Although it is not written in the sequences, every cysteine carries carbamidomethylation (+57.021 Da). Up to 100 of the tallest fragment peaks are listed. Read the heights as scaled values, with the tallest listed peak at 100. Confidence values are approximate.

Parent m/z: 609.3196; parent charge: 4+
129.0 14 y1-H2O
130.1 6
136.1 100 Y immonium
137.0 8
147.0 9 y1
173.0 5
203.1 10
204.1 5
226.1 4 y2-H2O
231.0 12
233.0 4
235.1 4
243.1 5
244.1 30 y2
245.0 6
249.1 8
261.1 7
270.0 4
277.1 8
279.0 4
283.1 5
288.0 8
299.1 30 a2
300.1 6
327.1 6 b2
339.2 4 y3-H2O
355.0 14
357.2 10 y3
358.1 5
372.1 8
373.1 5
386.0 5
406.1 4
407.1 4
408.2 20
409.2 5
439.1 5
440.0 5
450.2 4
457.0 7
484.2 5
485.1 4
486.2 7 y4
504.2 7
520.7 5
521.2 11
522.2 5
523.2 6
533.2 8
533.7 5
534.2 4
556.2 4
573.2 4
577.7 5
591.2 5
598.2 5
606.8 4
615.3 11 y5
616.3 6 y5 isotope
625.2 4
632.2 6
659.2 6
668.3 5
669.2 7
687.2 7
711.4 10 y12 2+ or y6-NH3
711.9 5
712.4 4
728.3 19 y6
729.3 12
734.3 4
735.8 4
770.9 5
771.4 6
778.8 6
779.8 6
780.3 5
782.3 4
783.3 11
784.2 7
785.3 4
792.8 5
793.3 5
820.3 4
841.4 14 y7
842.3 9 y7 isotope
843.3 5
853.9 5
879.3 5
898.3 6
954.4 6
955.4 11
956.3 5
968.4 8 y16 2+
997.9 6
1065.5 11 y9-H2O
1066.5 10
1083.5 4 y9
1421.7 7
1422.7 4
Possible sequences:
* YYDGTEFHPIKELLLEELPK (99%)
PTMs: none; Chemical formula: C115H172N24O34; Calculated monoisotopic mass: 2433.2468 Da; Explained intensity: 38%; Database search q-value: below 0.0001; Protein match: Uncharacterized protein (Tery_4957, Q10V53); Measured neutral mass: 2433.249 Da; Residues whose order the peaks leave open: D3-G4, T5-K11, E12-L13

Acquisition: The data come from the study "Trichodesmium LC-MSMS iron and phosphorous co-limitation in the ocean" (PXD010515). Biological source: Trichodesmium erythraeum IMS101. Recorded for this sample: strain: IMS101. The proteins had been digested by trypsin. Acquisition was done on Orbitrap Fusion. Fragment tolerance: 0.5 m/z.